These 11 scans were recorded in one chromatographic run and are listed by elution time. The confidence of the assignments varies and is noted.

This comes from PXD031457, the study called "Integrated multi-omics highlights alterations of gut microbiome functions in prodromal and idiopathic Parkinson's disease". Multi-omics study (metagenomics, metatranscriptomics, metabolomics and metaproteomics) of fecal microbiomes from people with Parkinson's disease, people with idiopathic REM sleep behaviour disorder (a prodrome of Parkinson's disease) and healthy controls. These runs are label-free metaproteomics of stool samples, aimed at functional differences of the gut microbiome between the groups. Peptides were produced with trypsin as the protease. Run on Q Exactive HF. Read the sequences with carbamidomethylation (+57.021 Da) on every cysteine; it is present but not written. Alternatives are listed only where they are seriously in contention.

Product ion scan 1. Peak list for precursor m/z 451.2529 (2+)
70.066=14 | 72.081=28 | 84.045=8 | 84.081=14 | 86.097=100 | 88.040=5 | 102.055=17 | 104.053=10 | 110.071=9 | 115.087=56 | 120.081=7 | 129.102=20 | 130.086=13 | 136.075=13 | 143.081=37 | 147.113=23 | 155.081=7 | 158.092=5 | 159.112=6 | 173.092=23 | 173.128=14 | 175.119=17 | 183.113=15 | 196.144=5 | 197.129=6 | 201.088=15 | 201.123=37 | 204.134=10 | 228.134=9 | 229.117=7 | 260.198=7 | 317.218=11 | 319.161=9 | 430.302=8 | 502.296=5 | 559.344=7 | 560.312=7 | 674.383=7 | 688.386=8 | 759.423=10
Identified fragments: 147.11 = y1+, 260.20 = y2+, 317.22 = y3+, 430.30 = y4+, 559.34 = y5+, 688.39 = y6+, 759.42 = y7+, 143.08 = b2+, 129.10 = y1-H2O+, 130.09 = y1-NH3+, 115.09 = a2+, 173.09 = int AE-CO, 201.09 = int AE, 84.05 = Imm-E-H2O, 84.08 = Imm-K-NH3, 86.10 = Imm-L/I, 102.06 = Imm-E
Top candidate: AAAEELGLK [very strong, 99%]
PTMs: none | Calculated monoisotopic mass: 900.4916 Da | Precursor neutral mass: 900.491 Da

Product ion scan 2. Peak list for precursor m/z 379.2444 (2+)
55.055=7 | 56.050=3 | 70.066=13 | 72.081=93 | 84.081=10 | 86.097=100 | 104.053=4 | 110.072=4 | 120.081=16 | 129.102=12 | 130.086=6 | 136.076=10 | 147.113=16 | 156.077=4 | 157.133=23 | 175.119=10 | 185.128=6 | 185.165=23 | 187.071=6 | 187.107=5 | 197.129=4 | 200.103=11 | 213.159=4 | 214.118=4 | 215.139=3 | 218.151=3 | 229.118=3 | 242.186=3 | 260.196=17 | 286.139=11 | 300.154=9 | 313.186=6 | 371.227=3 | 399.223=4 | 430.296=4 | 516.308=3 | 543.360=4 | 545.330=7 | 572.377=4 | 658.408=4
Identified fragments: no assignments
Top candidate: none found
Precursor neutral mass: 756.474 Da

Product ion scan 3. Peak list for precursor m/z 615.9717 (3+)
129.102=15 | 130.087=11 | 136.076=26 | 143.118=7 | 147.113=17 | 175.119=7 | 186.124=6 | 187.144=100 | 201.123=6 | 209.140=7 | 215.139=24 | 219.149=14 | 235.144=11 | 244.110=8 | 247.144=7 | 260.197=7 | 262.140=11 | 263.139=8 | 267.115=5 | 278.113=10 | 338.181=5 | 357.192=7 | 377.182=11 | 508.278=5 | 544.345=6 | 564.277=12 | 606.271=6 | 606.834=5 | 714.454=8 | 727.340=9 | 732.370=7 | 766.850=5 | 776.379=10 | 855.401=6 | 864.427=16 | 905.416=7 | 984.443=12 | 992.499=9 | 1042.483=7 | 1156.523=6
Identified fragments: no assignments
Top candidate: not identified
Precursor neutral mass: 1844.893 Da

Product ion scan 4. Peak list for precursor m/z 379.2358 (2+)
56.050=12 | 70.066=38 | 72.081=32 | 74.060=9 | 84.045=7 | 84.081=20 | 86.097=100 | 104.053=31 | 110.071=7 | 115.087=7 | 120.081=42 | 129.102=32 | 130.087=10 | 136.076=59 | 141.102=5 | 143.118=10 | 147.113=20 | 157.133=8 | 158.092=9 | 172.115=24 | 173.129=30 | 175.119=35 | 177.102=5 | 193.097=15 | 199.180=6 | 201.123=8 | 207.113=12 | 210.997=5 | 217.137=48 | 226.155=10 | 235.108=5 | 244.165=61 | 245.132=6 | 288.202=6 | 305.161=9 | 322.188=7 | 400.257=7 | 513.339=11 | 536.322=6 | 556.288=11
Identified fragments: no assignments
Top candidate: not identified
Precursor neutral mass: 756.457 Da

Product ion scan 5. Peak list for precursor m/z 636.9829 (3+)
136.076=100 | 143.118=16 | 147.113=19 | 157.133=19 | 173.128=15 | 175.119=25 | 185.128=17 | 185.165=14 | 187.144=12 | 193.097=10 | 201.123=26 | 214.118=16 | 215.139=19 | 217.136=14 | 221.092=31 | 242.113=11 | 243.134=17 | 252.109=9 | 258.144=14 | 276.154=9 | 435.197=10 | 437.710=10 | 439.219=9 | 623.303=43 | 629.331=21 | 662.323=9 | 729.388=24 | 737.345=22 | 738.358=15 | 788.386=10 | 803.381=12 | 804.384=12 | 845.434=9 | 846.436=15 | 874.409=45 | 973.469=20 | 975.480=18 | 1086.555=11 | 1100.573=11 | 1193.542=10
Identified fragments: no assignments
Top candidate: not identified
Precursor neutral mass: 1907.927 Da

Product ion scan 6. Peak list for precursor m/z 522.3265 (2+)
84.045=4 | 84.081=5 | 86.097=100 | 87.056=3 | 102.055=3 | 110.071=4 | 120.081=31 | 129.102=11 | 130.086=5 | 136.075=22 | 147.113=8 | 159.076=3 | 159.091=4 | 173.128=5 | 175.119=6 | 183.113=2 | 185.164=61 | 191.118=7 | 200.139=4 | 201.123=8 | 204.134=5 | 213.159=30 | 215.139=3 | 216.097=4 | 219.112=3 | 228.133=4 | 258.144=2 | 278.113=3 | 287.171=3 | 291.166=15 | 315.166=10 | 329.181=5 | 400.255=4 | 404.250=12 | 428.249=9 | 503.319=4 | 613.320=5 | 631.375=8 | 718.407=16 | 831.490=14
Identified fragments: no assignments
Top candidate: not identified
Precursor neutral mass: 1042.638 Da

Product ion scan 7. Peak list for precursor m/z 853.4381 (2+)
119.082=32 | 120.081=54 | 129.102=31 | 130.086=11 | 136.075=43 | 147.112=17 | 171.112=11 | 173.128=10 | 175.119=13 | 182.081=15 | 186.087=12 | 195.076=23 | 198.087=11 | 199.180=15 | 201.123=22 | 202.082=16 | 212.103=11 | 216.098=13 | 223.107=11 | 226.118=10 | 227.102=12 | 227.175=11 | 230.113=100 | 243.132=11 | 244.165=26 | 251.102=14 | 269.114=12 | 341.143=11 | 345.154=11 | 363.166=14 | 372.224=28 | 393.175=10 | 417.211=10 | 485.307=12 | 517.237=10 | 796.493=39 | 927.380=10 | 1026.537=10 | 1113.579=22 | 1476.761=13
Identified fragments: no assignments
Top candidate: no reliable match
Precursor neutral mass: 1704.862 Da

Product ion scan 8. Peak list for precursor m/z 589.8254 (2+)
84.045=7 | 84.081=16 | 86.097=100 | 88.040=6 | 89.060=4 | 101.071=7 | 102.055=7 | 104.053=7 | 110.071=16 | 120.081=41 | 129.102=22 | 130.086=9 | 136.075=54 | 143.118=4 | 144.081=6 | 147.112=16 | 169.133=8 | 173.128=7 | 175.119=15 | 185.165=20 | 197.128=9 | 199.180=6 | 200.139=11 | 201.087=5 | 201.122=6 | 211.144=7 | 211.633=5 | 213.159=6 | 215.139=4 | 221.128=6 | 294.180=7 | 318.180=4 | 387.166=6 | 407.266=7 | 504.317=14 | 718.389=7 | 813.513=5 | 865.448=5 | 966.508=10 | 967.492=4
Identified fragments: 147.11 = y1+, 294.18 = y2+, 407.27 = y3+, 504.32 = y4+, 129.10 = y1-H2O+, 130.09 = y1-NH3+, 88.04 = a1+, 169.13 = int PV-CO, 185.17 = int VL-CO, 197.13 = int PV, 211.14 = int LP, 213.16 = int VL, 84.08 = Imm-K-NH3, 86.10 = Imm-L/I, 120.08 = Imm-F, 136.08 = Imm-Y
Top candidate: DSYPVLPIFK [strong, 85%]
PTMs: none | Calculated monoisotopic mass: 1177.6383 Da | Precursor neutral mass: 1177.636 Da

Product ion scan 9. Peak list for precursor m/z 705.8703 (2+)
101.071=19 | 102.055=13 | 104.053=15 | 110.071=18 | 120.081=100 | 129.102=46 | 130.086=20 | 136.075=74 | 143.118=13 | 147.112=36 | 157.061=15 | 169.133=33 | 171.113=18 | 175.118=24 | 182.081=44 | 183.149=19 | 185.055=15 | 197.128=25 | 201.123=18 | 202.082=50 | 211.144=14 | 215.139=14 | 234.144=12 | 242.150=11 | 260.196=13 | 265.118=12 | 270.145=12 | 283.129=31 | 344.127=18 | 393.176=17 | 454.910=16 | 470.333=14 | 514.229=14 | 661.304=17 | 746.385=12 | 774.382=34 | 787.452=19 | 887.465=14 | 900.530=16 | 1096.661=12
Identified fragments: no assignments
Top candidate: no reliable match
Precursor neutral mass: 1409.726 Da

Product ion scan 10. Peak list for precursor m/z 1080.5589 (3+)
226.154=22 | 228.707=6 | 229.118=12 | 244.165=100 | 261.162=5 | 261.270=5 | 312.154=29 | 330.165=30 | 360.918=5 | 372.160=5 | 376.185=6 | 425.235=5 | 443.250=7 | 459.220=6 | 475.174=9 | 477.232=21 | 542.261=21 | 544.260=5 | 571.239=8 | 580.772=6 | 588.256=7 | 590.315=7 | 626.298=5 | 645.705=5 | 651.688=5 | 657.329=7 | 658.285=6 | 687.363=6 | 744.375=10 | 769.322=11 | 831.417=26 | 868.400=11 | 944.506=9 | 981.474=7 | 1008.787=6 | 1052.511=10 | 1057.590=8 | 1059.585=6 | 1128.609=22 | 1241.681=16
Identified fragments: 244.17 = y2+, 744.38 = y7+, 831.42 = y8+, 944.51 = y9+, 1057.59 = y10+, 1128.61 = y11+, 229.12 = b2+, 330.17 = b3+, 443.25 = b4+, 590.32 = b5+, 687.36 = b6+, 226.15 = y2-H2O+, 312.15 = b3-H2O+, 425.24 = b4-H2O+, 477.23 = int DTIF, 542.26 = int PIMAE
Top candidate: IDTIFPIMAEPGNEGWQVIALLSDNTGIPK [strong, 90%]
PTMs: none | Calculated monoisotopic mass: 3238.6584 Da | Precursor neutral mass: 3238.655 Da

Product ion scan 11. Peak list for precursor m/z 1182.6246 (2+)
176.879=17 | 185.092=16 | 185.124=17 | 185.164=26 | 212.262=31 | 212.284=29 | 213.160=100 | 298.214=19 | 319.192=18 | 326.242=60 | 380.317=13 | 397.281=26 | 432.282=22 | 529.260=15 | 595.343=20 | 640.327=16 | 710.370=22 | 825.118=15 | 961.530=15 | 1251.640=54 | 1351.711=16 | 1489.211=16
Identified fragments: 319.19 = y3+, 432.28 = y4+, 595.34 = y5+, 710.37 = y6+, 1251.64 = y11+, 213.16 = b2+, 326.24 = b3+, 397.28 = b4+, 185.16 = a2+, 298.21 = int IIA
Top candidate: VIIAMGSINDVAEEVIDYLTAK [strong, 90%]
PTMs: none | Calculated monoisotopic mass: 2363.2294 Da | Precursor neutral mass: 2363.235 Da